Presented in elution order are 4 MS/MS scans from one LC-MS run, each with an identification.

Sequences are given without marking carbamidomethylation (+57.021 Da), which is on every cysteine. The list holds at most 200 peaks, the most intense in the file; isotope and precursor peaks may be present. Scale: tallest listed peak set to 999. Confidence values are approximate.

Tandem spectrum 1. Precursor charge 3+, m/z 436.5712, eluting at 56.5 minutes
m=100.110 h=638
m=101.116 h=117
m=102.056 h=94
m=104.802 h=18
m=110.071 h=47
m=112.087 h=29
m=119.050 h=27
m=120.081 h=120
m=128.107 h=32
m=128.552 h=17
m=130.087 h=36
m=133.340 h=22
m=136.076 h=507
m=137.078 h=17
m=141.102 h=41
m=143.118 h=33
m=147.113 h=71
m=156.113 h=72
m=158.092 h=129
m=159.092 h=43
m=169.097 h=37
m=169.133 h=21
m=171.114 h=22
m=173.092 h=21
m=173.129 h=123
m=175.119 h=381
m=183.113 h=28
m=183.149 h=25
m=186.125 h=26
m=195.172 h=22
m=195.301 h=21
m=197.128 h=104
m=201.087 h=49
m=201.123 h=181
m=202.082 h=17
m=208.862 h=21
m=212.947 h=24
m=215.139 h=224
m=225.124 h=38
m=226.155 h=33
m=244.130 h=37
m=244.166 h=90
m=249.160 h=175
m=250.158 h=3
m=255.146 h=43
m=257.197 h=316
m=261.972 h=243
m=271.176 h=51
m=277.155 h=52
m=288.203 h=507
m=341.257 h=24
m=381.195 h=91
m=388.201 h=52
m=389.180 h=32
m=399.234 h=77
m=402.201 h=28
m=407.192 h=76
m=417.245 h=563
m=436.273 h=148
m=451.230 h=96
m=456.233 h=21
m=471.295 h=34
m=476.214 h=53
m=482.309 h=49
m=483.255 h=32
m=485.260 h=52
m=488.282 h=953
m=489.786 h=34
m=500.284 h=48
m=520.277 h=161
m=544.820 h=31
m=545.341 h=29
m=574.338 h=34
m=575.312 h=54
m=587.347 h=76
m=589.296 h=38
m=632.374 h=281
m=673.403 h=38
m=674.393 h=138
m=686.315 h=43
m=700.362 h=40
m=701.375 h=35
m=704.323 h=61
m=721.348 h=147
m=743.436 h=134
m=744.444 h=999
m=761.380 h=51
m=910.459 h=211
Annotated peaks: 175.119 [y1]; 288.203 [y2]; 417.245 [y3]; 488.282 [y4]; 587.347 [y5]; 244.130 [b2]; 407.192 [b3]; 520.277 [b4]; 721.348 [b6]; 158.092 [y1-NH3]; 271.176 [y2-NH3]; 399.234 [y3-H2O]; 389.180 [b3-H2O]; 589.296 [b5-H2O]; 704.323 [b6-NH3]; 402.201 [b7-NH3++]; 102.056 [Imm-E]; 112.087 [Imm-R-NH3]; 136.076 [Imm-Y]; 137.078 [Imm-Y isotope]
Peptide call: DKYLSNVAELR
Probability correct: 0.99
Calculated mass: 1306.6881 Da; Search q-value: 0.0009; Protein's organism: Drosophila melanogaster

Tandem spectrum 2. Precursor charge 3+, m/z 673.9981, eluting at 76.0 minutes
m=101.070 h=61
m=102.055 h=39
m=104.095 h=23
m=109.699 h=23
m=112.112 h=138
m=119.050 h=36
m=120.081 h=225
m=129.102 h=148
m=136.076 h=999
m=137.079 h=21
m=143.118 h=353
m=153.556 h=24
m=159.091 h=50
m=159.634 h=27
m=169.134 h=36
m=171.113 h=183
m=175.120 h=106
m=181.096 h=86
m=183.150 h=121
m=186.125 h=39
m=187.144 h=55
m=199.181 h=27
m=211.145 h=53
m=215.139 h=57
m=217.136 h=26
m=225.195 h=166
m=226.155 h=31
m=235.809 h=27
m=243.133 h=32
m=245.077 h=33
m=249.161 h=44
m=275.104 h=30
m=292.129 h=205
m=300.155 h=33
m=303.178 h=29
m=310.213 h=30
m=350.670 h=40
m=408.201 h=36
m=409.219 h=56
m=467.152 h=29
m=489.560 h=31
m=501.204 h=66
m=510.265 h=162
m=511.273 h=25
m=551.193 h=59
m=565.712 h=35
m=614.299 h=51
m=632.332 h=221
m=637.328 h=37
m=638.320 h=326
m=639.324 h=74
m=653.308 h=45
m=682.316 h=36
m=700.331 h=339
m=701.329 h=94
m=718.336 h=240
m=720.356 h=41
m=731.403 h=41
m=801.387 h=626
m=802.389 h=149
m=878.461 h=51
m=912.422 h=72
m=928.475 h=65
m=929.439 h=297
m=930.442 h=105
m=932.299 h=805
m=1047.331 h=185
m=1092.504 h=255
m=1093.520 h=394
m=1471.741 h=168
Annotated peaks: 175.120 [y1]; 409.219 [y3]; 510.265 [y4]; 638.320 [y5]; 801.387 [y6]; 929.439 [y7]; 1092.504 [y8]; 718.336 [b6]; 928.475 [b8]; 912.422 [y7-NH3]; 501.204 [b4-NH3]; 700.331 [b6-H2O]; 101.070 [a1]; 183.150 [internal PI-CO]; 211.145 [internal PI]; 215.139 [internal LE-CO]; 243.133 [internal LE]; 292.129 [internal YQ]; 102.055 [Imm-E]; 120.081 [Imm-F]; 136.076 [Imm-Y]; 137.079 [Imm-Y isotope]; 511.273 [y4 isotope]; 639.324 [y5 isotope]; 701.329 [b6-H2O isotope]; 802.389 [y6 isotope]; 930.442 [y7 isotope]
Peptide call: QM[+15.9949]LELSPIYQYQTFSR
Probability correct: 0.99
Calculated mass: 2018.9772 Da; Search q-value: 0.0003; Protein's organism: Drosophila melanogaster

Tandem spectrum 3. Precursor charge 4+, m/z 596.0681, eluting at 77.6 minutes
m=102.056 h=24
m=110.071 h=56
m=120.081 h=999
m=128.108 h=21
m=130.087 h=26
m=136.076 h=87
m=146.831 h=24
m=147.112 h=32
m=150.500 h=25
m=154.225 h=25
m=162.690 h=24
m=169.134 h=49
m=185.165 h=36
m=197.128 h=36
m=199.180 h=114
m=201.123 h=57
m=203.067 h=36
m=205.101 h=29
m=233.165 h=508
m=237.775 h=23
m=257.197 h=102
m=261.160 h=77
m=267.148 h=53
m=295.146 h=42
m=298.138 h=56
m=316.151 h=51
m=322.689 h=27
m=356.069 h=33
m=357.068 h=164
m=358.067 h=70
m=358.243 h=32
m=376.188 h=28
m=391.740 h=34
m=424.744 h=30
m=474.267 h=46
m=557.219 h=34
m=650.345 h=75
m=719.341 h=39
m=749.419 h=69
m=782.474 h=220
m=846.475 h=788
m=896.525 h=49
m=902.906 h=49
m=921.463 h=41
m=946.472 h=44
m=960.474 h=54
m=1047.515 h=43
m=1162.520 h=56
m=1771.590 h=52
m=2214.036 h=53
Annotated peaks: 147.112 [y1]; 650.345 [y5]; 749.419 [y6]; 846.475 [y7]; 261.160 [b2]; 376.188 [b3]; 130.087 [y1-NH3]; 257.197 [y2-H2O]; 358.243 [y3-CH4SO]; 782.474 [y7-CH4SO]; 1047.515 [b9-H2O]; 233.165 [a2]; 169.134 [internal PV-CO]; 197.128 [internal PV]; 201.123 [internal SL]; 203.067 [internal DS]; 298.138 [internal LDS-H2O]; 316.151 [internal LDS]; 102.056 [Imm-E]; 120.081 [Imm-F]
Peptide call: FLDSLLNFDKDNIPVEVM[+15.9949]KK
Probability correct: 0.90
Calculated mass: 2380.2348 Da; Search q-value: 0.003; Protein's organism: Drosophila melanogaster

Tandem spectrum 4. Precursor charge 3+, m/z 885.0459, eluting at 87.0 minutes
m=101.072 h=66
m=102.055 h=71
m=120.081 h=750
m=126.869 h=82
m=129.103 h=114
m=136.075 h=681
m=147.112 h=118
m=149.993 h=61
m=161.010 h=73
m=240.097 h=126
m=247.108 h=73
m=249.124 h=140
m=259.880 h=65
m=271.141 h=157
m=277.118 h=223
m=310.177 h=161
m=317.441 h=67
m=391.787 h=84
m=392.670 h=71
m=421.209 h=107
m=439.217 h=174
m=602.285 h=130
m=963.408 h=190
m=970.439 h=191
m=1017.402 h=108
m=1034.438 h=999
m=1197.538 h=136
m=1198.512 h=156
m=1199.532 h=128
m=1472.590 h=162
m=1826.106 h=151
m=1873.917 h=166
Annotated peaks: 147.112 [y1]; 310.177 [y2]; 439.217 [y3]; 602.285 [y4]; 963.408 [y7]; 1034.438 [y8]; 271.141 [b3]; 421.209 [y3-H2O]; 1017.402 [y8-NH3]; 129.103 [a2]; 247.108 [internal M[+15.9949]V]; 249.124 [internal TF]; 277.118 [internal FE]; 101.072 [Imm-Q]; 102.055 [Imm-E]; 120.081 [Imm-F]; 136.075 [Imm-Y]
Peptide call: VGNFMESDATFEQYADM[+15.9949]VYEYK
Probability correct: 0.90
Calculated mass: 2652.1036 Da; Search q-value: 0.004; Protein's organism: Drosophila melanogaster

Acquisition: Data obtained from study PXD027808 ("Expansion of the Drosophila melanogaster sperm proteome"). Sample source (organism): Drosophila melanogaster. The sample: strain: w1118; material: sperm from seminal vesicles; time: 7 days old; medium: cornmeal medium. Peptides were produced with trypsin as the protease. Measurements were performed with Q Exactive as the instrument.